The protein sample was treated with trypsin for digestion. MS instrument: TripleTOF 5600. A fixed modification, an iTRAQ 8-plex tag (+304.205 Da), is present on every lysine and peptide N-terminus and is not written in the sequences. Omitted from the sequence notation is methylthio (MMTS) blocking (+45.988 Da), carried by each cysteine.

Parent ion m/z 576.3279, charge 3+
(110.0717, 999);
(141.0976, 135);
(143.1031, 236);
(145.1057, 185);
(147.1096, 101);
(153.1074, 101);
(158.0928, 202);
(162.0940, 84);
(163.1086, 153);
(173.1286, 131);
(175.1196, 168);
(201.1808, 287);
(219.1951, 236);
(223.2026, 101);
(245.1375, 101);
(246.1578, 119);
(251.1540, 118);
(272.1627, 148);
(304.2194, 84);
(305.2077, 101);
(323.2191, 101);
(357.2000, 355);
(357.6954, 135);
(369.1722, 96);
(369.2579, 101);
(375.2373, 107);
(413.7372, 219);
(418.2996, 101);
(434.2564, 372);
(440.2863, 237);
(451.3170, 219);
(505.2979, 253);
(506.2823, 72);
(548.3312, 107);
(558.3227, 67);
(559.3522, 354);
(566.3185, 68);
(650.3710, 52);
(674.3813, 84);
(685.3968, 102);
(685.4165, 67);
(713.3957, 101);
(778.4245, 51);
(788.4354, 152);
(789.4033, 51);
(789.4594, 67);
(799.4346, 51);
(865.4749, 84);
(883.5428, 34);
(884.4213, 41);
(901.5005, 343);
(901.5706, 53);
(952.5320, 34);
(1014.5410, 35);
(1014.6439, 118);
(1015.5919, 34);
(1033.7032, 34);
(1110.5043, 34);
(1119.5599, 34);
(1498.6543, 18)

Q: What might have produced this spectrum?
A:
1) EAAHLLNDALSIR | very high, 99%

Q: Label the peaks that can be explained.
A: [(110.0717, "immonium H"), (158.0928, "y1-NH3"), (175.1196, "y1"), (272.1627, "internal-ALS"), (357.2000, "b4(2+)"), (375.2373, "y3"), (413.7372, "b5(2+)"), (434.2564, "b1"), (505.2979, "b2"), (548.3312, "a3"), (558.3227, "b3-H2O"), (559.3522, "y5"), (674.3813, "y6"), (685.3968, "a4"), (713.3957, "b4"), (788.4354, "y7"), (901.5005, "y8")]

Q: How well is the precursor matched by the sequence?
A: The error is -3.6 ppm, given a calculated m/z of 576.3300.

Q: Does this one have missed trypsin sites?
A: Zero.